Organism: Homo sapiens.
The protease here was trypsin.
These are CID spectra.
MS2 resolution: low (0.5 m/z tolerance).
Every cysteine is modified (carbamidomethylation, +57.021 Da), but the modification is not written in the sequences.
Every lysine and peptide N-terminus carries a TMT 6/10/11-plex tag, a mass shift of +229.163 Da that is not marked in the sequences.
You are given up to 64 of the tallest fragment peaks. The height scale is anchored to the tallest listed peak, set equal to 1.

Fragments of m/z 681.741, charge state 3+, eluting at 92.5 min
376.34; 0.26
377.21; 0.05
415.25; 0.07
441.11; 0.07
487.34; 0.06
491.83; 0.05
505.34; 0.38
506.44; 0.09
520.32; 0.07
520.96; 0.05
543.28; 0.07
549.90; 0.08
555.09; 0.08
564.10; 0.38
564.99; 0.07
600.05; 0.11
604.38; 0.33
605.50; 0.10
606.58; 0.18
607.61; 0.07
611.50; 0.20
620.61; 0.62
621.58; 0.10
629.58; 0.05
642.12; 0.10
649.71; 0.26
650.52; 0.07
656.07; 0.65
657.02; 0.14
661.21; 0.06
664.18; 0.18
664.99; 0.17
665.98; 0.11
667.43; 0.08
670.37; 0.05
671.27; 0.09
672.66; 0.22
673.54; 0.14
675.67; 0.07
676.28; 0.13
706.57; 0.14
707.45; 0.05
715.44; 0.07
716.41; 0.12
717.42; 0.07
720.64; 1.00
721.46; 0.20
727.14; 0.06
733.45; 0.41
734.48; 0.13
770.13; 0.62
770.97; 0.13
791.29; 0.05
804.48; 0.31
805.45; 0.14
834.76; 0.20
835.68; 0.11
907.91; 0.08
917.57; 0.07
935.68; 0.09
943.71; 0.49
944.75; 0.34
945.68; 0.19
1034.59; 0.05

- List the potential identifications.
  KFFTGSLAEVEK - confident

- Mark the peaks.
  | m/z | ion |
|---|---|
| 376.34 | y1 |
| 377.21 | y1+i |
| 487.34 | y2-H2O |
| 491.83 | b4(2+) |
| 505.34 | y2 |
| 506.44 | y2+i |
| 520.32 | b5(2+) |
| 564.10 | b6(2+) |
| 604.38 | y3 |
| 605.50 | y3+i |
| 611.50 | b7-H2O(2+) |
| 620.61 | b7(2+) |
| 656.07 | b8(2+) |
| 706.57 | a2 |
| 715.44 | y4-H2O |
| 716.41 | y4-NH3 or b2-H2O |
| 720.64 | b9(2+) |
| 733.45 | y4 |
| 770.13 | b10(2+) |
| 804.48 | y5 |
| 805.45 | y5+i |
| 834.76 | b11(2+) |
| 917.57 | y6 |

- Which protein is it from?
  E3 ubiquitin-protein ligase TRIM32 (TRIM32, Q13049), residues 204 to 215.

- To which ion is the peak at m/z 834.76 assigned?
  The ion observed at m/z 834.76 is b11(2+). It represents the first 11 residues (KFFTGSLAEVE), charge 2+.

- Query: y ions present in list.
  y1, y2, y3, y4, y5 and y6.

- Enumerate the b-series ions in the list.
  b4, b5, b6, b7, b8, b9, b10 and b11.